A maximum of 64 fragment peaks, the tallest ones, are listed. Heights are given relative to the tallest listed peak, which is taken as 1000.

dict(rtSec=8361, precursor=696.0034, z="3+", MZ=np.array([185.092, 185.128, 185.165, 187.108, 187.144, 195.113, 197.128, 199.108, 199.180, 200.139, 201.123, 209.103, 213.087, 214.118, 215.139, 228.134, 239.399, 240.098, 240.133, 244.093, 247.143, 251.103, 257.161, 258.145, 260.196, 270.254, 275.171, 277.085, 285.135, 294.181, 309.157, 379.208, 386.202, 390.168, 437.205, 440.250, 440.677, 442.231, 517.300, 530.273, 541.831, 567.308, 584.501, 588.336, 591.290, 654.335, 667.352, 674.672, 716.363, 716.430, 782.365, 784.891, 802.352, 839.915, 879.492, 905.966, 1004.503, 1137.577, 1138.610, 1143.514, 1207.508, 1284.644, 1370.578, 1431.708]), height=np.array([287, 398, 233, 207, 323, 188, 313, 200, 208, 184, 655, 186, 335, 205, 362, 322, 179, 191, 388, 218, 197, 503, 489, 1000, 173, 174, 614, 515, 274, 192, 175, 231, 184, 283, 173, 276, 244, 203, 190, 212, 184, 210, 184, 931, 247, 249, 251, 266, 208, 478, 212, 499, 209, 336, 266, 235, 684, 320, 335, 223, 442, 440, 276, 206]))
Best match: M[+15.9949]ELQHFFEEYKALEQK
P(correct): 0.99
Not ruled out: none in contention
Precursor mass error: +0.3 ppm
Backbone bonds with an ion: 11 of 15
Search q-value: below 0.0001
From protein: inorganic diphosphatase (ppa, Q8KE67)
Protein positions: 93-108
Species: Chlorobaculum tepidum
Measured neutral mass: 2084.988 Da
Fragment assignments:
ion	m/z
b2-CH4SO	213.087
y2-H2O	257.161
y2-NH3	258.145
y2	275.171
b2	277.085
int LQH	379.208
y3-H2O	386.202
b3	390.168
y7²⁺	440.250
int ALEQ	442.231
y4	517.300
y5	588.336
b5-CH4SO	591.290
parent-CH4SO³⁺	674.672
y11²⁺	716.363
y6	716.430
y12²⁺	784.891
b6	802.352
y13-H2O²⁺	839.915
y7	879.492
y9	1137.577
b9-CH4SO	1143.514
b9	1207.508
y10	1284.644
b10	1370.578
y11	1431.708

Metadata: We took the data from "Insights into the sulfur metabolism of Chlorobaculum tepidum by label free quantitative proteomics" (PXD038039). Species sampled: Chlorobaculum tepidum TLS. The sample: material: whole cell lysate; time: 20 hours post incubation. Protease: trypsin. Fragmentation was carried out by HCD.